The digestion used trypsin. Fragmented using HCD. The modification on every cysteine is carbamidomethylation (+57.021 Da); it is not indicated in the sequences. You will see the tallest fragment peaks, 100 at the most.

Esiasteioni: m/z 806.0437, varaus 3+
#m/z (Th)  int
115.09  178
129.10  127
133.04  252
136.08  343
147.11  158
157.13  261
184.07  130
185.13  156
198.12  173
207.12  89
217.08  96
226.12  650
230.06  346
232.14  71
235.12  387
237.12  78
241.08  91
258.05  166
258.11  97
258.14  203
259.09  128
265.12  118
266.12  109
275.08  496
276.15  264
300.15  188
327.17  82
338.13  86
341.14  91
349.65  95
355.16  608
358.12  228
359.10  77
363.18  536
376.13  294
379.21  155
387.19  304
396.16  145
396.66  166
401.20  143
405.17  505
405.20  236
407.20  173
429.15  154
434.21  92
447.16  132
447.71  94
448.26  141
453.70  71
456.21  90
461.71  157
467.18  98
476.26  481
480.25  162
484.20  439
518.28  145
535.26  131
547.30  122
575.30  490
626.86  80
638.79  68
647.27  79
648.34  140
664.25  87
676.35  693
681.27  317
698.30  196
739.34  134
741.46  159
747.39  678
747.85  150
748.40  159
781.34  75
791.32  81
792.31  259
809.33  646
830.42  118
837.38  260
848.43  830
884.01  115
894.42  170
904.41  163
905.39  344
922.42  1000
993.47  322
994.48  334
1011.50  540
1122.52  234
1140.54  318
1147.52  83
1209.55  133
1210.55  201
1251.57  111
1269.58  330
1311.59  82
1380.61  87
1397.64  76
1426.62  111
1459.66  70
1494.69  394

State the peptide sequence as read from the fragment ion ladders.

Precursor m/z = 806.0437, charge = 3+, neutral mass = 2415.109 Da.

y ions: C-terminus first, starting mass water plus a proton (19.018):
y1 147.11: +128.09 = K
y2 276.15: +129.04 = E
y3 405.20: +129.05 = E
y4 518.28: +113.08 = L/I
y5 575.30: +57.02 = G
y6 676.35: +101.05 = T
y7 747.39: +71.04 = A
y8 848.43: +101.04 = T
y9 1011.50: +163.07 = Y
y10 1140.54: +129.04 = E
y11 1269.58: +129.04 = E
y12 1397.64: +128.06 = Q
y13 1494.69: +97.05 = P
Beyond the last y ion, up to the whole peptide (MH+): 921.43 = unidentified residues

The b-ion series, read from the N-terminus, with a start of 1.007 (one proton):
b2 275.08: +274.07 = possibly C(+57.02) + N
b3 376.13: +101.05 = T
b4 447.16: +71.03 = A
b6 681.27: +234.11 = possibly A + Y, or F + S, or H + P
b7 809.33: +128.06 = Q
b8 922.42: +113.09 = L/I
b10 1147.52: +225.10 = possibly P + Q

Reading, N- to C-terminus: [274.07]TA[234.11]QLPQEEYTATGLEEK (unresolved stretches are given as masses). L = Leu or Ile.

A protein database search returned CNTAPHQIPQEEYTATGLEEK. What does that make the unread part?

274.07 Da is C[Carbamidomethyl]N, whose residues add up to 274.074.
234.11 Da is PH, whose residues add up to 234.112.
The peptide's calculated mass is 2415.101 Da.

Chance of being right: 99%
Peak annotations: 129.10 y1-H2O | 133.04 a1 | 136.08 imm. Y | 147.11 y1 | 198.12 int PQ-CO | 207.12 int PH-CO | 226.12 int PQ | 235.12 int PH | 237.12 int YT-CO | 241.08 int EE-H2O | 258.05 b2-NH3 | 258.11 int QE | 258.14 y2-H2O | 259.09 int EE | 265.12 int YT | 266.12 int HQ | 275.08 b2 | 276.15 y2 | 300.15 int GLE | 341.14 b6^2 | 355.16 int PQE | 358.12 b3-H2O | 359.10 b3-NH3 | 363.18 int PHQ | 376.13 b3 | 379.21 int HQI | 387.19 y3-H2O | 396.16 b7-H2O^2 | 396.66 b7-NH3^2 | 401.20 int TGLE | 405.17 b7^2 | 405.20 y3 | 407.20 int TAPH | 429.15 b4-H2O | 434.21 int APHQ | 447.16 b4 | 461.71 b8^2 | 476.26 int PHQI | 484.20 int PQEE | 518.28 y4 | 575.30 y5 | 638.79 b11^2 | 647.27 int PQEEY | 664.25 b6-NH3 | 676.35 y6 | 681.27 b6 | 739.34 y13-NH3^2 | 747.39 y7 | 747.85 y13^2 | 781.34 a7 | 791.32 b7-H2O | 792.31 b7-NH3 | 809.33 b7 | 830.42 y8-H2O | 848.43 y8 | 894.42 a8 | 904.41 b8-H2O | 905.39 b8-NH3 | 922.42 b8 | 994.48 y9-NH3 | 1011.50 y9 | 1122.52 y10-H2O | 1140.54 y10 | 1147.52 b10 | 1251.57 y11-H2O | 1269.58 y11 | 1380.61 y12-NH3 | 1397.64 y12 | 1494.69 y13